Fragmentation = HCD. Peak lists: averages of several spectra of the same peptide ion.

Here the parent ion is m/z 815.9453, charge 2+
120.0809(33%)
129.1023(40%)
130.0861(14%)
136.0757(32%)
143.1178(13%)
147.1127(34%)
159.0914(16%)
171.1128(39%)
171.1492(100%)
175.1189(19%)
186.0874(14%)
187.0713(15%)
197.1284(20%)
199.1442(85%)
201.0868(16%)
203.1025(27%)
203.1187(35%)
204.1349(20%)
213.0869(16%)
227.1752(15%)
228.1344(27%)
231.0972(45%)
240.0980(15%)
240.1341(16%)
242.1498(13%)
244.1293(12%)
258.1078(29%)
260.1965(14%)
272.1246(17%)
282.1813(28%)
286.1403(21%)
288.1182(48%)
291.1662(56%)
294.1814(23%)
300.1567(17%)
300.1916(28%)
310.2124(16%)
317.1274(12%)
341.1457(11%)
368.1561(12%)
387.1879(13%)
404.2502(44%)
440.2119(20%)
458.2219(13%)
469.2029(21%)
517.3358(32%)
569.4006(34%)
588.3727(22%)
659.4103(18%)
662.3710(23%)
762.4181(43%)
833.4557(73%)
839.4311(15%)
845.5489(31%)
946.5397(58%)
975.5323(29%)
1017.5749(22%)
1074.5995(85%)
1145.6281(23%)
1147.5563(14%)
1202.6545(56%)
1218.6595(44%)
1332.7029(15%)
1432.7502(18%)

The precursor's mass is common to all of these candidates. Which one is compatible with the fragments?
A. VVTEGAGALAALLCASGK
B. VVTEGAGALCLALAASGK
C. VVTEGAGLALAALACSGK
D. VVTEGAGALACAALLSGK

Candidate D.

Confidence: very strong
Fragment assignments:
| m/z | ion |
|---|---|
| 129.1023 | y1-H2O |
| 130.0861 | y1-NH3 |
| 147.1127 | y1 |
| 171.1492 | a2 |
| 186.0874 | internal-GAG |
| 187.0713 | internal-EG |
| 199.1442 | b2 |
| 203.1025 | internal-TE-CO |
| 204.1349 | y2 |
| 213.0869 | internal-TE-H2O |
| 227.1752 | internal-LL |
| 231.0972 | internal-TE |
| 240.0980 | internal-EGA-H2O |
| 242.1498 | internal-GAL |
| 258.1078 | internal-EGA |
| 282.1813 | b3-H2O |
| 288.1182 | internal-TEG |
| 291.1662 | y3 |
| 300.1916 | b3 |
| 317.1274 | internal-ACAA |
| 387.1879 | internal-VTEG |
| 404.2502 | y4 |
| 517.3358 | y5 |
| 588.3727 | y6 |
| 659.4103 | y7 |
| 762.4181 | y8 |
| 833.4557 | y9 |
| 946.5397 | y10 |
| 1017.5749 | y11 |
| 1074.5995 | y12 |
| 1145.6281 | y13 |
| 1202.6545 | y14 |
| 1432.7502 | y16 |